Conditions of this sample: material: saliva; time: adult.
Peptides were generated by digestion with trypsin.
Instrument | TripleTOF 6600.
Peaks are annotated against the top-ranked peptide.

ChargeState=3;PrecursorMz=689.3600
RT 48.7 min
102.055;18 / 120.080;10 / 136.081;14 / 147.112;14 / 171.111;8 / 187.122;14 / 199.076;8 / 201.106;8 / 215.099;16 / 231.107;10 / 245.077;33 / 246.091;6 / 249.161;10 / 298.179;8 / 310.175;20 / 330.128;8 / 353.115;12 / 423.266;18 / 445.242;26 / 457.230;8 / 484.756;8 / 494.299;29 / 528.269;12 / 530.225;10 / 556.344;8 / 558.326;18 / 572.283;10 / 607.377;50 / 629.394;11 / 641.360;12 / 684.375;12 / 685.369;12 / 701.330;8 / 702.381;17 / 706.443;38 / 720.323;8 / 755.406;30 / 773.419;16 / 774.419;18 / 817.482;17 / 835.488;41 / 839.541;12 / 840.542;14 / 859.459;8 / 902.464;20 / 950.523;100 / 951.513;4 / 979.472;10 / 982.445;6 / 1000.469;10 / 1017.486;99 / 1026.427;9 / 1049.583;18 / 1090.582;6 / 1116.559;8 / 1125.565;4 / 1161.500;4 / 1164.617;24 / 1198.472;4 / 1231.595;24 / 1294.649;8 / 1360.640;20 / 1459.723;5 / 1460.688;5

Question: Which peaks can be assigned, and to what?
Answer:
* 147.112 = y1
* 310.175 = y2
* 423.266 = y3
* 494.299 = y4
* 607.377 = y5
* 706.443 = y6
* 835.488 = y7
* 950.523 = y8
* 1049.583 = y9
* 1164.617 = y10
* 298.179 = b3
* 445.242 = b4
* 558.326 = b5
* 702.381 = b7
* 773.419 = b8
* 902.464 = b9
* 1017.486 = b10
* 1116.559 = b11
* 1231.595 = b12
* 1360.640 = b13
* 1459.723 = b14
* 817.482 = y7-18
* 684.375 = b7-18
* 755.406 = b8-18
* 171.111 = a2
* 245.077 = internal-ED
* 330.128 = internal-DVD
* 457.230 = internal-DEVL
* 102.055 = E immonium
* 120.080 = F immonium

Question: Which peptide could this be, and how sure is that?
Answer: TPVFLGSAEDVDEVLALYK
ID confidence: near certain

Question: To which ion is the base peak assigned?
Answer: m/z 950.523 represents y8, namely the last 8 residues (DEVLALYK), charge 1+.

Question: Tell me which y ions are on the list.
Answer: y1, y2, y3, y4, y5, y6, y7, y8, y9 and y10.